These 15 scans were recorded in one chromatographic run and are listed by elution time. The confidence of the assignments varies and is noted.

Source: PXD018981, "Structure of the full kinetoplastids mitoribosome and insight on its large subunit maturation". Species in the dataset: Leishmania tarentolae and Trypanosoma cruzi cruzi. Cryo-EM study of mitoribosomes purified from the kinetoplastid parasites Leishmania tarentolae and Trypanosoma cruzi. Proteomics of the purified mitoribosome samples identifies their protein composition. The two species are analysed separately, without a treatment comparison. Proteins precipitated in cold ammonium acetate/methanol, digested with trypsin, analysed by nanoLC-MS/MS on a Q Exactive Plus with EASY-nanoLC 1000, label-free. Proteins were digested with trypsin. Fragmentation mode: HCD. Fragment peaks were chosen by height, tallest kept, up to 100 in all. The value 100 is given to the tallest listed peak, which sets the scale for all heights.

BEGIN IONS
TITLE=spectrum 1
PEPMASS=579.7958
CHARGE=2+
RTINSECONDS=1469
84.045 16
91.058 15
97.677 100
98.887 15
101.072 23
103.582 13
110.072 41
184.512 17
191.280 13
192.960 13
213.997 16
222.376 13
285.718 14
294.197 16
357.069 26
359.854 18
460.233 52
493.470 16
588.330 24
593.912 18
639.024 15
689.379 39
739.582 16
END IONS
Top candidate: FGQHTKPMGR
Reliability: good, 90%
Not ruled out: none found
Marked peaks: imm(Q-NH3) = 84.045 | imm(Q) = 101.072 | imm(H) = 110.072 | y(4) = 460.233 | y(5) = 588.330 | y(6) = 689.379

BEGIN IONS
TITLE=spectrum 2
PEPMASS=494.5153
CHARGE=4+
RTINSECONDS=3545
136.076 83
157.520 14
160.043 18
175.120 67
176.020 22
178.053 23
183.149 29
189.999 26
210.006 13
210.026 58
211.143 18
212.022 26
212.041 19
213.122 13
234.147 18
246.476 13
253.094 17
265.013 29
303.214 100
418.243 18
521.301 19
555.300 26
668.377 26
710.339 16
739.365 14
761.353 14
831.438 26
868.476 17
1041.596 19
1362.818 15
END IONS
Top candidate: KETGENFKPLYLHDKR
Reliability: good, 90%
Not ruled out: none found
Marked peaks: imm(Y) = 136.076 | y(1) = 175.120 | PL-CO internal = 183.149 | PL internal = 211.143 | HD internal = 253.094 | y(2) = 303.214 | y(3) = 418.243 | y(8)++ = 521.301 | y(4) = 555.300 | y(5) = 668.377 | y(6) = 831.438 | y(8) = 1041.596

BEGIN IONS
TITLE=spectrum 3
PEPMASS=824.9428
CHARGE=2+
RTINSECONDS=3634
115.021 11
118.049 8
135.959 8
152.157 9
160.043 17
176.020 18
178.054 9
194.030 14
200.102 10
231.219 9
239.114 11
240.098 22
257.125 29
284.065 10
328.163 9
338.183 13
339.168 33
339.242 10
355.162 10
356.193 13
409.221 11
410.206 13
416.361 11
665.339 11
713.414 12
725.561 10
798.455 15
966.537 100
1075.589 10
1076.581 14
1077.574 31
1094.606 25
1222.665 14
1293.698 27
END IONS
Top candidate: QQVAQQPAPEAVVQR
Reliability: good, 90%
Not ruled out: none found
Marked peaks: AQ internal = 200.102 | b(2)-H2O = 239.114 | b(2)-NH3 = 240.098 | b(2) = 257.125 | AQQ internal = 328.163 | b(3)-H2O = 338.183 | b(3)-NH3 = 339.168 | b(3) = 356.193 | b(4)-H2O = 409.221 | b(4)-NH3 = 410.206 | b(6)-H2O = 665.339 | y(7) = 798.455 | y(9) = 966.537 | y(10)-H2O = 1076.581 | y(10)-NH3 = 1077.574 | y(10) = 1094.606 | y(11) = 1222.665 | y(12) = 1293.698

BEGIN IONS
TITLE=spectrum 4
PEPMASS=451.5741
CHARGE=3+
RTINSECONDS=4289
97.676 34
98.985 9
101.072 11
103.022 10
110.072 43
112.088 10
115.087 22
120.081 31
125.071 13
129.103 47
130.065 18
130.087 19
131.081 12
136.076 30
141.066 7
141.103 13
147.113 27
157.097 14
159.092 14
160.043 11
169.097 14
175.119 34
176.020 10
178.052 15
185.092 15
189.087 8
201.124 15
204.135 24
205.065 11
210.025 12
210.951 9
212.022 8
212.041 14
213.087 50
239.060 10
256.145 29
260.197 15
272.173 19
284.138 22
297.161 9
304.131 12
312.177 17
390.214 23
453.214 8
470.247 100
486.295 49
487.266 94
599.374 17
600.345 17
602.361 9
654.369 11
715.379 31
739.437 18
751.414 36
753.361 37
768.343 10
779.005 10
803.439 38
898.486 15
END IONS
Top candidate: AQRNPADLPWGK
Reliability: firm, 99%
Not ruled out: none found
Marked peaks: imm(Q) = 101.072 | imm(R-NH3) = 112.088 | y(1)-H2O = 129.103 | y(1)-NH3 = 130.087 | y(1) = 147.113 | imm(W) = 159.092 | y(2) = 204.135 | y(3) = 390.214 | b(4)-NH3 = 453.214 | b(4) = 470.247 | y(4) = 487.266 | y(5) = 600.345 | y(6) = 715.379 | b(7) = 753.361

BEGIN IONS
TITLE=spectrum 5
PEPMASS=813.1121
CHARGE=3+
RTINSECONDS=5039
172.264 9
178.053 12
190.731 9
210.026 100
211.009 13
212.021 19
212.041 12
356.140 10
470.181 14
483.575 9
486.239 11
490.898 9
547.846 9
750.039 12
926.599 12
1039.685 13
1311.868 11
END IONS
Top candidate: SMHNQGTLQSAKDLPIKTINIK
Reliability: tentative, 60%
Not ruled out: none found
Marked peaks: b(3) = 356.140 | b(4) = 470.181 | y(8) = 926.599 | y(9) = 1039.685

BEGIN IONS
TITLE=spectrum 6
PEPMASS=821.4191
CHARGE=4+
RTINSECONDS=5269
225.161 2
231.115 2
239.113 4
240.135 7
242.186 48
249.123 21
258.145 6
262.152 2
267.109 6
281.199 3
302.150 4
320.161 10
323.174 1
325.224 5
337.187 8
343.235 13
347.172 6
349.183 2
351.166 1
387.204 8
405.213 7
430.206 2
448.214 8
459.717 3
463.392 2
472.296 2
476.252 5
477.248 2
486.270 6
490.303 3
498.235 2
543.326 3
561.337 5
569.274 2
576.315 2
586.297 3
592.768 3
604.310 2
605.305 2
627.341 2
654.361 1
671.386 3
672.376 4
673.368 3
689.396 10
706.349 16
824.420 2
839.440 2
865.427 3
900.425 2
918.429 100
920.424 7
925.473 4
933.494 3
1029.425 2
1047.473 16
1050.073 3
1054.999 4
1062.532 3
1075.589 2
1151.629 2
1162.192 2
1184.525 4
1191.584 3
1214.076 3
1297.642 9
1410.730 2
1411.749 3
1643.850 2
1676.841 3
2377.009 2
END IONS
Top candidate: IKTFAQPAAFVPPRVSESATHEPDTQQSSR
Reliability: firm, 99%
Not ruled out: none found
Marked peaks: b(2)-NH3 = 225.161 | TF-H2O internal = 231.115 | TH internal = 239.113 | PAA internal = 240.135 | b(2) = 242.186 | TF internal = 249.123 | y(2) = 262.152 | HE internal = 267.109 | TFA-H2O internal = 302.150 | TFA internal = 320.161 | b(3)-H2O = 325.224 | b(3) = 343.235 | FAQ internal = 347.172 | y(3) = 349.183 | PAAF internal = 387.204 | y(8)++ = 459.717 | b(4)-H2O = 472.296 | y(4) = 477.248 | PAAFV internal = 486.270 | b(4) = 490.303 | b(5)-H2O = 543.326 | b(5) = 561.337 | y(10)++ = 592.768 | y(5) = 605.305 | b(6)-H2O = 671.386 | b(6)-NH3 = 672.376 | b(6) = 689.396 | y(6) = 706.349 | y(24)+++ = 865.427 | y(8)-H2O = 900.425 | y(8) = 918.429 | y(9) = 1047.473 | b(20)++ = 1050.073 | y(19)++ = 1054.999 | b(10) = 1075.589 | y(10) = 1184.525 | y(24)++ = 1297.642

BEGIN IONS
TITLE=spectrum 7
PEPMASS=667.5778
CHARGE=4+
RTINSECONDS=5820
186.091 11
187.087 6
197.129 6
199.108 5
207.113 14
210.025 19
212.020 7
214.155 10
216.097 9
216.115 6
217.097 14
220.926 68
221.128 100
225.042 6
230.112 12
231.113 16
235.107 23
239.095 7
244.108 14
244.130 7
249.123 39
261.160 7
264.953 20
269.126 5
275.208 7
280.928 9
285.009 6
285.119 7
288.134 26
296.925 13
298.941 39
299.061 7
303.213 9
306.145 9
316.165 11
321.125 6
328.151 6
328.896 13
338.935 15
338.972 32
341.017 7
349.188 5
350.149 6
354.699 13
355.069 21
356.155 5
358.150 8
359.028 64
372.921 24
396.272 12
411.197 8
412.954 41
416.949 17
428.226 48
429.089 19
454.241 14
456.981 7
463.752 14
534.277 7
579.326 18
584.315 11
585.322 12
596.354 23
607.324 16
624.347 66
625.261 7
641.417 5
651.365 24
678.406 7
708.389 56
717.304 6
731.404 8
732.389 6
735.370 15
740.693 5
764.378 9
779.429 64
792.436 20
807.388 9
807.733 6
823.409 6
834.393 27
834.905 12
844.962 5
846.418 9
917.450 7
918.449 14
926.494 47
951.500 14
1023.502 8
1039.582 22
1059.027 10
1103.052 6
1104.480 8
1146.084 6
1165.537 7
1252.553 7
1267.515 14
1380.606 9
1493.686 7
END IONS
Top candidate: FTGASSAEDDARSGYILFAGPNHKR
Reliability: firm, 99%
Not ruled out: none found
Marked peaks: GAS internal = 216.097 | a(2) = 221.128 | TGA internal = 230.112 | b(2)-H2O = 231.113 | b(2) = 249.123 | GPN internal = 269.126 | b(3)-H2O = 288.134 | y(2) = 303.213 | b(3) = 306.145 | y(6)++ = 354.699 | y(8)++ = 463.752 | y(5) = 651.365 | y(6) = 708.389 | y(20)+++ = 735.370 | y(21)+++ = 764.378 | y(7) = 779.429 | y(8) = 926.494 | y(18)++ = 1023.502 | y(9) = 1039.582 | y(19)++ = 1059.027

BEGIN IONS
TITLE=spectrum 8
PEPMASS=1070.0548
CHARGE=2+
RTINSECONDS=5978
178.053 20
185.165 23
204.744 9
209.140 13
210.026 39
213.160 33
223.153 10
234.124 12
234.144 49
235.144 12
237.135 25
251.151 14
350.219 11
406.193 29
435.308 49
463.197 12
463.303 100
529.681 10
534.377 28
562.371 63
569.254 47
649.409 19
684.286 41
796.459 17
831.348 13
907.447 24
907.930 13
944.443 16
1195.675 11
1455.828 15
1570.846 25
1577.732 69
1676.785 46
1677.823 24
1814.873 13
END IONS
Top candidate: VLLHVSTSKETLFDYGDSK
Reliability: firm, 99%
Not ruled out: none found
Marked peaks: a(2) = 185.165 | HV-CO internal = 209.140 | b(2) = 213.160 | LH-CO internal = 223.153 | y(2) = 234.144 | HV internal = 237.135 | LH internal = 251.151 | LHV internal = 350.219 | y(4) = 406.193 | a(4) = 435.308 | b(4) = 463.303 | a(5) = 534.377 | b(5) = 562.371 | y(5) = 569.254 | b(6) = 649.409 | y(6) = 684.286 | y(7) = 831.348 | y(16)++ = 907.447 | y(8) = 944.443 | b(11) = 1195.675 | b(13) = 1455.828 | b(14) = 1570.846 | y(14) = 1577.732 | y(15) = 1676.785

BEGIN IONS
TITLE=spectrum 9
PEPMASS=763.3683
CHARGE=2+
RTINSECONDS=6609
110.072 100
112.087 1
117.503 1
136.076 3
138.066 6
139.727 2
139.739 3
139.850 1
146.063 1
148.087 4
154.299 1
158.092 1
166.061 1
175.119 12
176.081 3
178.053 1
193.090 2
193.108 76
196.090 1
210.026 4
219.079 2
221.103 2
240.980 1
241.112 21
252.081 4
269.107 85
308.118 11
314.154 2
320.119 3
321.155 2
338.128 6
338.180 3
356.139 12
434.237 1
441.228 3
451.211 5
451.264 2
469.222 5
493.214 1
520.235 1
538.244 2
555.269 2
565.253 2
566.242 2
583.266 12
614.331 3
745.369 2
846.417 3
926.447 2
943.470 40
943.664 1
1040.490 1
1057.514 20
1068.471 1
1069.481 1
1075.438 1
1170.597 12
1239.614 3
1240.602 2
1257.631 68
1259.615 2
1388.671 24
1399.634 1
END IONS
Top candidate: HMSLNPTMYLYR
Reliability: firm, 99%
Not ruled out: none found
Marked peaks: imm(H) = 110.072 | imm(R-NH3) = 112.087 | imm(Y) = 136.076 | y(1)-NH3 = 158.092 | y(1) = 175.119 | MS internal = 219.079 | a(2) = 241.112 | b(2) = 269.107 | y(2)-NH3 = 321.155 | b(3)-H2O = 338.128 | y(2) = 338.180 | b(3) = 356.139 | y(3)-NH3 = 434.237 | a(4) = 441.228 | b(4)-H2O = 451.211 | y(3) = 451.264 | b(4) = 469.222 | PTMY internal = 493.214 | b(9)++ = 538.244 | a(5) = 555.269 | b(5)-H2O = 565.253 | b(5)-NH3 = 566.242 | b(5) = 583.266 | y(4) = 614.331 | y(5) = 745.369 | y(6) = 846.417 | y(7)-NH3 = 926.447 | y(7) = 943.470 | y(8)-NH3 = 1040.490 | y(8) = 1057.514 | y(9) = 1170.597 | y(10)-H2O = 1239.614 | y(10)-NH3 = 1240.602 | y(10) = 1257.631 | y(11) = 1388.671

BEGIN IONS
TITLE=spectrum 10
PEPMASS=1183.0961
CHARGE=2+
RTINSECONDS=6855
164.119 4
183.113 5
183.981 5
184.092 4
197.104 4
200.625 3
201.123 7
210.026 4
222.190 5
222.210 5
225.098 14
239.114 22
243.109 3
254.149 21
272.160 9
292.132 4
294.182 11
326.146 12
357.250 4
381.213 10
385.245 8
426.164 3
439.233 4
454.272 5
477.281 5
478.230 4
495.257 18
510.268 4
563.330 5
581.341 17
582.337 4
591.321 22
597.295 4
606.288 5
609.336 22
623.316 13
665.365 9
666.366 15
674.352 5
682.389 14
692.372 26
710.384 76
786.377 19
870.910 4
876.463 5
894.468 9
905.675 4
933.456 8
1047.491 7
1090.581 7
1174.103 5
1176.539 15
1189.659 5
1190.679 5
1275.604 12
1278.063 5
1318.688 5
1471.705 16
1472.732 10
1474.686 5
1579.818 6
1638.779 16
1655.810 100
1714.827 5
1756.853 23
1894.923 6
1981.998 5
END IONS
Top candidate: VTALSHTPSPVVENFYQNSFK
Reliability: firm, 99%
Not ruled out: none found
Marked peaks: b(2)-H2O = 183.113 | SH-CO internal = 197.104 | b(2) = 201.123 | SH internal = 225.098 | HT internal = 239.114 | QN internal = 243.109 | b(3)-H2O = 254.149 | b(3) = 272.160 | YQ internal = 292.132 | y(2) = 294.182 | SHT internal = 326.146 | a(4) = 357.250 | y(3) = 381.213 | b(4) = 385.245 | LSHT internal = 439.233 | b(5)-H2O = 454.272 | y(4)-NH3 = 478.230 | y(4) = 495.257 | a(6) = 581.341 | b(6)-H2O = 591.321 | y(5)-NH3 = 606.288 | b(6) = 609.336 | y(5) = 623.316 | a(7) = 682.389 | b(7)-H2O = 692.372 | b(7) = 710.384 | y(6) = 786.377 | b(9)-H2O = 876.463 | b(9) = 894.468 | y(7) = 933.456 | y(8) = 1047.491 | b(11) = 1090.581 | y(9) = 1176.539 | b(12) = 1189.659 | y(10) = 1275.604 | b(15) = 1579.818 | y(14)-NH3 = 1638.779 | y(14) = 1655.810 | y(15) = 1756.853

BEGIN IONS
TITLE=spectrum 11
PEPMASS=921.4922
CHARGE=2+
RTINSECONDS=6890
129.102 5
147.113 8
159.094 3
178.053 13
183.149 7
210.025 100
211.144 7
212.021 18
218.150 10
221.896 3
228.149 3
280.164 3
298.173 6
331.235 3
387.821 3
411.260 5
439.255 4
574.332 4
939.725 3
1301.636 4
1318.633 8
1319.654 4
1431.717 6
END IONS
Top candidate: LSPLIDDTAARDGWLAK
Reliability: good, 90%
Not ruled out: none found
Marked peaks: y(1)-H2O = 129.102 | y(1) = 147.113 | imm(W) = 159.094 | y(2) = 218.150 | b(3)-H2O = 280.164 | b(3) = 298.173 | y(3) = 331.235 | b(4) = 411.260 | PLID internal = 439.255 | y(5) = 574.332 | y(12) = 1318.633 | y(13) = 1431.717

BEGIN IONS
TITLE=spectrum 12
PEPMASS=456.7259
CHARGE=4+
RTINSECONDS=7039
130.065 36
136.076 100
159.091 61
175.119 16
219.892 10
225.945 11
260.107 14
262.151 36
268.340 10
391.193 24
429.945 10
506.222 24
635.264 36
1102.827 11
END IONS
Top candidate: KRGWLAQWYEDESR
Reliability: good, 90%
Not ruled out: none found
Marked peaks: imm(Y) = 136.076 | imm(W) = 159.091 | y(1) = 175.119 | y(2) = 262.151 | y(3) = 391.193 | y(4) = 506.222 | y(5) = 635.264

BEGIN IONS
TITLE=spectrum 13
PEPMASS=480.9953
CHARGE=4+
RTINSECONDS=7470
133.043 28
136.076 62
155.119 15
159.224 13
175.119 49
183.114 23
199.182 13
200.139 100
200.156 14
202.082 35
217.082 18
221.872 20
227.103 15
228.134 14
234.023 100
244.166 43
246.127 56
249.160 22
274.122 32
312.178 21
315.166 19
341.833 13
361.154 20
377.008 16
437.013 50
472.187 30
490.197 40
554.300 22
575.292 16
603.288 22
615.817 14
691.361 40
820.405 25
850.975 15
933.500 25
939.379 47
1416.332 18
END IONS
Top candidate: C[Carbamidomethyl]LSELASNLLEHEIHR
Reliability: firm, 99%
Not ruled out: none found
Marked peaks: a(1) = 133.043 | y(1) = 175.119 | a(2) = 246.127 | b(2) = 274.122 | y(2) = 312.178 | SNL internal = 315.166 | b(3) = 361.154 | b(4)-H2O = 472.187 | b(4) = 490.197 | y(4) = 554.300 | b(5) = 603.288 | y(10)-NH3++ = 615.817 | y(5) = 691.361 | y(6) = 820.405 | y(7) = 933.500

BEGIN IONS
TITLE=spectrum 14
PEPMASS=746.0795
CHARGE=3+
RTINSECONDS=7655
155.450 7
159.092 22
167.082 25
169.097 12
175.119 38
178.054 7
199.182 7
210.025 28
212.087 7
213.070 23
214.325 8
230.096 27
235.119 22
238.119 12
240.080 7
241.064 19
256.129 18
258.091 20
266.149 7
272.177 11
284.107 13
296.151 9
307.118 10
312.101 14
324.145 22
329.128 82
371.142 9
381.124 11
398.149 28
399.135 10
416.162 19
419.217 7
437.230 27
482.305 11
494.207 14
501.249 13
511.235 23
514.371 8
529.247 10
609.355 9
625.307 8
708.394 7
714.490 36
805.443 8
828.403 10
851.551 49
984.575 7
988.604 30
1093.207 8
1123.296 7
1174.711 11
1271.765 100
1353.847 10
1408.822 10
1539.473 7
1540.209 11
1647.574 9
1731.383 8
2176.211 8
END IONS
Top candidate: C[Carbamidomethyl]PASILWHPSVHHSLLLLR
Reliability: firm, 99%
Not ruled out: none found
Marked peaks: imm(W) = 159.092 | PA internal = 169.097 | y(1) = 175.119 | a(2) = 230.096 | HP internal = 235.119 | PAS-H2O internal = 238.119 | b(2)-H2O = 240.080 | PAS internal = 256.129 | b(2) = 258.091 | WH-CO internal = 296.151 | WH internal = 324.145 | b(3) = 329.128 | b(4)-H2O = 398.149 | b(4) = 416.162 | LWH internal = 437.230 | a(5) = 501.249 | b(5)-H2O = 511.235 | y(4) = 514.371 | b(5) = 529.247 | y(6) = 714.490 | b(7) = 828.403 | y(7) = 851.551 | y(8) = 988.604 | y(10) = 1174.711 | y(11) = 1271.765 | y(12) = 1408.822

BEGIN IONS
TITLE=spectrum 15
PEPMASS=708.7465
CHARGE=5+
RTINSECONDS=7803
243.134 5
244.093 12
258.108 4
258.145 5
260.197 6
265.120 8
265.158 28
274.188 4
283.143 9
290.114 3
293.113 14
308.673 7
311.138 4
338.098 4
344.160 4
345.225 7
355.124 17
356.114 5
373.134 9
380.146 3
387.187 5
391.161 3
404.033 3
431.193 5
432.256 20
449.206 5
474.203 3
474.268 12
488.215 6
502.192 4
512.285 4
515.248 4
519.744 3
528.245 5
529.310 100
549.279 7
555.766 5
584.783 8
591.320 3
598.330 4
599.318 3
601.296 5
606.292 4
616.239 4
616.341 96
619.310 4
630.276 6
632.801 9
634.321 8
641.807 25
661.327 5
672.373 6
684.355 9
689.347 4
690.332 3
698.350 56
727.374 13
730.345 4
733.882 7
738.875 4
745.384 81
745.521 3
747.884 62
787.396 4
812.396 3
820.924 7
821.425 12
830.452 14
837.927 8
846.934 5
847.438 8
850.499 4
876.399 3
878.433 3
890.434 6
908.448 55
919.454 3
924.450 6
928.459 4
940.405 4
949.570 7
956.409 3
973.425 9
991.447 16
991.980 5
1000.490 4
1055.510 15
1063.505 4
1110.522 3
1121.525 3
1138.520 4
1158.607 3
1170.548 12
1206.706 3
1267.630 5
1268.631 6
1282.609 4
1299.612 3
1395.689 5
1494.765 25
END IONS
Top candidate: GAVPHTSHHWTALVPTYSGLEQDFYESPSAVR
Reliability: firm, 99%
Not ruled out: none found
Marked peaks: LE internal = 243.134 | QD internal = 244.093 | EQ internal = 258.108 | SGL internal = 258.145 | TY internal = 265.120 | y(5)++ = 265.158 | y(2) = 274.188 | FY-CO internal = 283.143 | YE internal = 293.113 | y(6)++ = 308.673 | FY internal = 311.138 | y(3) = 345.225 | EQD-H2O internal = 355.124 | EQD internal = 373.134 | YES internal = 380.146 | SGLE internal = 387.187 | QDF internal = 391.161 | y(4) = 432.256 | PTYS internal = 449.206 | y(5)-NH3 = 512.285 | y(9)-NH3++ = 519.744 | y(5) = 529.310 | b(10)++ = 555.766 | y(6)-H2O = 598.330 | y(6)-NH3 = 599.318 | b(11)++ = 606.292 | y(6) = 616.341 | b(17)+++ = 619.310 | b(12)-H2O++ = 632.801 | b(12)++ = 641.807 | b(13)-H2O++ = 689.347 | b(13)++ = 698.350 | y(7)-H2O = 727.374 | b(14)-H2O++ = 738.875 | y(7) = 745.384 | b(14)++ = 747.884 | b(16)-H2O++ = 837.927 | b(16)++ = 846.934 | b(16)++ M+1 = 847.438 | y(8)-H2O = 890.434 | y(8) = 908.448 | b(17)-H2O++ = 919.454 | b(9) = 924.450 | b(17)++ = 928.459 | b(19)++ = 1000.490 | y(9) = 1055.510 | b(10) = 1110.522 | y(10) = 1170.548 | b(12) = 1282.609 | b(13) = 1395.689 | b(14) = 1494.765